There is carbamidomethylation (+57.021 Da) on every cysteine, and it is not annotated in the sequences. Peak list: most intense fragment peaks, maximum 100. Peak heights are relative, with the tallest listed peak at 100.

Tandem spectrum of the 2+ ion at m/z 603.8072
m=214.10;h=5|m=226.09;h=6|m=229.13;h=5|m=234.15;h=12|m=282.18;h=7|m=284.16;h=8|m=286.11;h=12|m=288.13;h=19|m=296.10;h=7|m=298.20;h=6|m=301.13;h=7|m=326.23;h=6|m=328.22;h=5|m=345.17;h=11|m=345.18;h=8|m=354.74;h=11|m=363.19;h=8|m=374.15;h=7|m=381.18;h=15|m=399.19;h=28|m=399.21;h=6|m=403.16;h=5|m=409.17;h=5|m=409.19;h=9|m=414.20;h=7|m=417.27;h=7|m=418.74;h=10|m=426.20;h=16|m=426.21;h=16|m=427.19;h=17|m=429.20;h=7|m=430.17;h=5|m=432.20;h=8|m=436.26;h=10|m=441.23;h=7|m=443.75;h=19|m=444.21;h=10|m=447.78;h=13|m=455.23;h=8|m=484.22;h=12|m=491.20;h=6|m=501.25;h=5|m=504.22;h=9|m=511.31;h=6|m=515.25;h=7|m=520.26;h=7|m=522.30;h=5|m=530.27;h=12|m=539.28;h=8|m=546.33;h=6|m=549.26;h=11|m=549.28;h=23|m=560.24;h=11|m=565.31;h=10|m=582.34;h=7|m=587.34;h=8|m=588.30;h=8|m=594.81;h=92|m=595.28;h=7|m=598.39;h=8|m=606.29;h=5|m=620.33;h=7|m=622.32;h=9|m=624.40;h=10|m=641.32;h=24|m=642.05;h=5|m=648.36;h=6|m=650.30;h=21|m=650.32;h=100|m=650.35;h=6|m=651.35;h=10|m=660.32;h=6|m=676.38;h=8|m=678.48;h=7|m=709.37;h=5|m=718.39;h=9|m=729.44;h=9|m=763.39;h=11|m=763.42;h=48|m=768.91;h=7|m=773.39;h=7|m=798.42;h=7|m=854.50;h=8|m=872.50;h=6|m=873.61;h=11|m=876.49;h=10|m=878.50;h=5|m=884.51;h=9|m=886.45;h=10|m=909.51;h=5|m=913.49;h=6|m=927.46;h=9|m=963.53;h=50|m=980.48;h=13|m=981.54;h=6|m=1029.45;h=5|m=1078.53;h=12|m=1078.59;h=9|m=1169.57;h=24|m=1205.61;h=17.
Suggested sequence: QDSLITWESK, probability 0.99
Modified residues: none; Monoisotopic mass: 1205.5928 Da; Explained intensity: 35%; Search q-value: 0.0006; Measured neutral mass: 1205.600 Da
Assignments: 234.15: y2, 345.17: y3-H2O, 363.19: y3, 403.16: internal WES, 426.20: b4-H2O, 427.19: b4-NH3, 444.21: b4, 530.27: internal ITWE, 539.28: b5-H2O, 549.26: y4, 594.81: precursor-H2O++, 595.28: precursor-NH3++, 641.32: b6-NH3, 650.32: y5, 763.39: y6, 876.49: y7, 963.53: y8, 1078.53: y9

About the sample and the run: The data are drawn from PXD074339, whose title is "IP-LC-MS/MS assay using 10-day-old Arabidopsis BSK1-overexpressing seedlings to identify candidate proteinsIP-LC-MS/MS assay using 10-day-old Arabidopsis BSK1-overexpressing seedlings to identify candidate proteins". organism=Arabidopsis thaliana. Experimental condition: material: seedlings; time: 10 days; extract: anti-GFP immunoprecipitation. Digestion: trypsin. The mass spectrometer used was timsTOF Pro, with CID as the fragmentation method.